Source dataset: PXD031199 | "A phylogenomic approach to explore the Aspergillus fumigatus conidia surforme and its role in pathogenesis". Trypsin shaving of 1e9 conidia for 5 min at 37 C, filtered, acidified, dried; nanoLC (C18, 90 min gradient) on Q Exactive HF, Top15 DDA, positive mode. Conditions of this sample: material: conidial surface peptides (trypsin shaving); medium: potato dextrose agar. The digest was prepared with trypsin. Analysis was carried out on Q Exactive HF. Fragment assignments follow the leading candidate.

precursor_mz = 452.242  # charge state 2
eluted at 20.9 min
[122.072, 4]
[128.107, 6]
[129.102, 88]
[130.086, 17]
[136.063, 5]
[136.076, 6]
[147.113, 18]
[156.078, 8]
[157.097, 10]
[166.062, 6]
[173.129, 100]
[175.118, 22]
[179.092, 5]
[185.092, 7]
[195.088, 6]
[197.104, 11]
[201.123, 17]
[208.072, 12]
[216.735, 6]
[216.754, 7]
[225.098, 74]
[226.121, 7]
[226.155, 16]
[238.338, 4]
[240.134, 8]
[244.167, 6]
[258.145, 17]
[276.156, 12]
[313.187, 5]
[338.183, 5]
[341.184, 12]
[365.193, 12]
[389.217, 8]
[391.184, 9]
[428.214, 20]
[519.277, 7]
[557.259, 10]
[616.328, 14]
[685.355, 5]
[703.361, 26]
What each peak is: 147.113: y1 +K | 276.156: y2 +E | 391.184: y3 +D | 519.277: y4 +K | 616.328: y5 +P | 703.361: y6 +S | 201.123: b2 +SI | 129.102: y1-H2O | 130.086: y1-NH3 | 258.145: y2-H2O | 685.355: y6-H2O | 173.129: a2 | 313.187: SPK internal | 341.184: PKD internal | 428.214: SPKD internal
Assignment: SISPKDEK - near certain
Modifications: none | Molecular formula: C38H66N10O15 | Calculated monoisotopic mass: 902.4709 Da | Share of listed intensity explained: 58% | Backbone bonds with an ion: 6 of 7 | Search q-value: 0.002 | Precursor neutral mass: 902.469 Da